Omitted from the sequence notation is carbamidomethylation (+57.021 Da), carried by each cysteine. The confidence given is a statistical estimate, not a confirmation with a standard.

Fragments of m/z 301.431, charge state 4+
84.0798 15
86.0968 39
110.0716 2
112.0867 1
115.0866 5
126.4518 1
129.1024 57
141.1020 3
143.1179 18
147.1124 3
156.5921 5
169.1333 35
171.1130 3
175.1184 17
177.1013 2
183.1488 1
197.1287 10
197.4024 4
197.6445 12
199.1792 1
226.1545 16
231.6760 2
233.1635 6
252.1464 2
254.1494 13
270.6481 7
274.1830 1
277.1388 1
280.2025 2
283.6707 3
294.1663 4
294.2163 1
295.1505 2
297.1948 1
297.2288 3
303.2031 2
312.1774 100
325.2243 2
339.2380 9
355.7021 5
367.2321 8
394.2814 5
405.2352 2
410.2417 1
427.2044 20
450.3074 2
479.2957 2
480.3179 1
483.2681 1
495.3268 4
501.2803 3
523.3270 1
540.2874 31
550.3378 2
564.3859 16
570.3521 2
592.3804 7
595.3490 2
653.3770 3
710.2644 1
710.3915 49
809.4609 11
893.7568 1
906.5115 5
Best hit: APKPVGIIDHR 0.99
Share of listed intensity explained: 74%; Protein match: 5',5'''-P-1,P-4-tetraphosphate phosphorylase 2 (SMACR_12879, A0A8S8ZGK1); Precursor neutral mass: 1201.695 Da
Annotated peaks: {"84.0798": "imm K-17", "86.0968": "imm L/I", "110.0716": "imm H", "112.0867": "imm R-17", "141.1020": "a2", "143.1179": "int(GI-28)", "156.5921": "y2^2", "169.1333": "int(PV-28)", "171.1130": "int(GI)", "175.1184": "y1", "197.1287": "int(PV)", "226.1545": "int(PK)", "254.1494": "int(PVG)", "270.6481": "y4^2", "283.6707": "y10^4", "294.1663": "y2-18", "295.1505": "y2-17", "297.1948": "b3", "312.1774": "y2", "325.2243": "int(KPV)", "355.7021": "y6^2", "367.2321": "int(PVGI)", "405.2352": "y7^2", "427.2044": "y3", "479.2957": "int(PKPVG)", "480.3179": "int(PVGII)", "540.2874": "y4", "550.3378": "b6", "592.3804": "int(PKPVGI)", "653.3770": "y5", "710.3915": "y6", "809.4609": "y7", "906.5115": "y8"}

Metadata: Organism of origin: Sordaria macrospora. The sample: strain: R19027 (wild type); genotype: wild type; genome: PRJNA391581; material: mycelium; time: 7 days; medium: BMM liquid medium; method: trypsin digestion, pH 8. The peptides result from digestion with trypsin.